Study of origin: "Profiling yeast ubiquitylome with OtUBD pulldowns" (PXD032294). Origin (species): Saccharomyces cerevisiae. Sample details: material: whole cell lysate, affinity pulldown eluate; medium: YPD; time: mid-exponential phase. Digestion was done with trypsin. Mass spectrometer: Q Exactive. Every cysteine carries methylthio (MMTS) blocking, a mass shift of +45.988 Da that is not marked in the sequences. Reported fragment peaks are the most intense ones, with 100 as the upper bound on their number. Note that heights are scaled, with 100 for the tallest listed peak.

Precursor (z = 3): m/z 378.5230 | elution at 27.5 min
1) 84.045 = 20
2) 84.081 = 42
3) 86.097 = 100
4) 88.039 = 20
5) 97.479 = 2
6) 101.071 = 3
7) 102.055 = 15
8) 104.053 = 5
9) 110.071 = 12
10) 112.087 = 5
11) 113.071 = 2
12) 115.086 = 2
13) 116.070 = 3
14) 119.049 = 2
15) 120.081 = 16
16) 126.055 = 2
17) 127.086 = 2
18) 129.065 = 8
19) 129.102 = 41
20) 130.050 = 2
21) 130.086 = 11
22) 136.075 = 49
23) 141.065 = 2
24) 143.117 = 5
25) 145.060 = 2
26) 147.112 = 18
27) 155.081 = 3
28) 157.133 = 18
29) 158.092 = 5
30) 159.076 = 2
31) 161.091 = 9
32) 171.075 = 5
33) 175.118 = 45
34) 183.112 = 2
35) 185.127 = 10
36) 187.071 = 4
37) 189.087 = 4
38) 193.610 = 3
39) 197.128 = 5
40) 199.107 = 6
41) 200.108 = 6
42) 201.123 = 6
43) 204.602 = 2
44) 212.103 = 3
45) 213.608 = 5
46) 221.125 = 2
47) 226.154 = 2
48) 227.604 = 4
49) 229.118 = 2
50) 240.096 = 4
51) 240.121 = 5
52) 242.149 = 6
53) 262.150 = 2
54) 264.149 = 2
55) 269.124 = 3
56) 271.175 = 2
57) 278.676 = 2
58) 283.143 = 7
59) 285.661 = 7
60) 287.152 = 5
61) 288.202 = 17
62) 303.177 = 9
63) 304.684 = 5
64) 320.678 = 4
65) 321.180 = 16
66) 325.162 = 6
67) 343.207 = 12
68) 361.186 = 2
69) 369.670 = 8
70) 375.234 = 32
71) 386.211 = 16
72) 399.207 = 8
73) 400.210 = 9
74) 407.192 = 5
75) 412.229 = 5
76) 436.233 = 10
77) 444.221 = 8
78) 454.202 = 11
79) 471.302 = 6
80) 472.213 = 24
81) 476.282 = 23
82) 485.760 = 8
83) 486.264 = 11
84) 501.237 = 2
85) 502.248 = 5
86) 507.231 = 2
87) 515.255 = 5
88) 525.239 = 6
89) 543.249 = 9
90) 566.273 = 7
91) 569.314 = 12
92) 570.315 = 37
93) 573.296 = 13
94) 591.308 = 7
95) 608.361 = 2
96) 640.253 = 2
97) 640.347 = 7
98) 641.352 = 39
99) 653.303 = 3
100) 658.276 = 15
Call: ERGEADTSLR, 0.99
Precursor error: -0.1 ppm | Share of listed intensity explained: 39% | Backbone bonds with an ion: 6 of 9 | Protein match: Actin-related protein 3 (ARP3, P47117) | Position in protein: 248-257 | Order not fixed by the main ion series: E1-E4
Peaks accounted for: 84.045 Imm-E-H2O, 86.097 Imm-L/I, 88.039 Imm-D, 102.055 a1, 112.087 Imm-R-NH3, 158.092 y1-NH3, 175.118 y1, 227.604 b4-H2O^2, 269.124 b2-NH3, 271.175 y2-NH3, 287.152 y5-H2O^2, 288.202 y2, 325.162 b3-H2O, 375.234 y3, 444.221 a4, 454.202 b4-H2O, 472.213 b4, 476.282 y4, 515.255 a5, 525.239 b5-H2O, 543.249 b5, 573.296 y5-H2O, 591.308 y5, 658.276 b6
Probable second peptide in the scan: IAGIHSR, 2+, precursor 377.22. Ions: 185.127 b2, 242.149 b3, 262.150 y2, 399.207 y3, 569.314 y5, 640.347 y6